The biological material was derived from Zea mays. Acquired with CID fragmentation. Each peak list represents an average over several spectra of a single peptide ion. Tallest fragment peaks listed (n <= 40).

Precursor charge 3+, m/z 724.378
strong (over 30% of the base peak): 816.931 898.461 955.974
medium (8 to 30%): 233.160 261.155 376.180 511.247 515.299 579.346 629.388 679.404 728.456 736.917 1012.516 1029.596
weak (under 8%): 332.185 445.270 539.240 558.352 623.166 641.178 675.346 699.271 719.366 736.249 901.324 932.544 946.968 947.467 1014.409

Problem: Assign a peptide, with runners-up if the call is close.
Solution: FLDYC(cam)DSLKPGFVALLNAK
How sure: near certain
Alternative assignments: n/a

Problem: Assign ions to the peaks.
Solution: y17^2 (955.97); y15^2 (816.93); y16^2 (898.46); y10 (1029.60); b3 (376.18); y14^2 (736.92); y18^2 (1012.52); y6 (629.39); a2 (233.16); y10^2 (515.30); b2 (261.16); y13^2 (679.40); a4 (511.25); y11^2 (579.35); y7 (728.46); y9 (932.54); y4 (445.27); y5 (558.35); b4 (539.24); y18^3 (675.35); b8 (1014.41); y17-NH3^2 (947.47); b5 (699.27); b7 (901.32); y3 (332.19); y17-H2O^2 (946.97)